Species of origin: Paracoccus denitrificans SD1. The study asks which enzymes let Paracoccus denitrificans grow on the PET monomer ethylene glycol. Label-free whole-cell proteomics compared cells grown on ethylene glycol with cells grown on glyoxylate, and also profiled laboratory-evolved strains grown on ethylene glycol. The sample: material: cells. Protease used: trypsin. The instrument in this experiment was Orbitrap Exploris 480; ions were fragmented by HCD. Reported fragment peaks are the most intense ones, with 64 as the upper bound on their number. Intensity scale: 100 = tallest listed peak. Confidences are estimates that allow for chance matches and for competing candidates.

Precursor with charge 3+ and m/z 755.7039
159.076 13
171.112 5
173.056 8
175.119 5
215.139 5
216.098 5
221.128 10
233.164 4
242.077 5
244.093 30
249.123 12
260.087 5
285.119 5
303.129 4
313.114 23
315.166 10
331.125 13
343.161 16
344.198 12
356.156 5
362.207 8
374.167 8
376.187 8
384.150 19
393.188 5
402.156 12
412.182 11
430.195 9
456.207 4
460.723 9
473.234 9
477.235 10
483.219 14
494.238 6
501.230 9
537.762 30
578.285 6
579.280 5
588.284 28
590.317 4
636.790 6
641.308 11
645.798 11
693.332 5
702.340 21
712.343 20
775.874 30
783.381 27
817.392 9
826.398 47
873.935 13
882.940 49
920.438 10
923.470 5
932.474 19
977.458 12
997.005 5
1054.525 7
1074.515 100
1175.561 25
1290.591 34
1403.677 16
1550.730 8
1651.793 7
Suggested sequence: ASN(deam)GAVLTFLDTPGHAAFTSMR [fairly confident, 90%]
Mods: deamidation on N3
Chemical formula: C99H153N27O32S
Error: +0.1 ppm
Matched intensity: 90%
Cleavages seen: 18 of 21
Source protein: Translation initiation factor IF-2 (infB, A1B587)
Protein positions: 392-413
Measured neutral mass: 2264.090 Da
Labelled peaks:
mz,ion
175.119,y1
393.188,y3
494.238,y4
641.308,y5
712.343,y6
783.381,y7
920.438,y8
460.723,y8++
977.458,y9
1074.515,y10
537.762,y10++
1175.561,y11
588.284,y11++
1290.591,y12
645.798,y12++
1403.677,y13
702.340,y13++
1550.730,y14
775.874,y14++
1651.793,y15
826.398,y15++
882.940,y16++
932.474,y17++
159.076,b2
331.125,b4
501.230,b6
579.280,y11-H2O++
636.790,y12-H2O++
693.332,y13-H2O++
817.392,y15-H2O++
873.935,y16-H2O++
923.470,y17-H2O++
313.114,b4-H2O
384.150,b5-H2O
483.219,b6-H2O
303.129,a4
473.234,a6
171.112,int(AV)
173.056,int(N(deam)G)
215.139,int(LT)
221.128,int(TF-CO)
242.077,int(SN(deam)G-H2O)
244.093,int(N(deam)GA)
249.123,int(TF)
260.087,int(SN(deam)G)
343.161,int(N(deam)GAV)
344.198,int(LTF-H2O)
362.207,int(LTF)
376.187,int(FLD)
477.235,int(TFLD)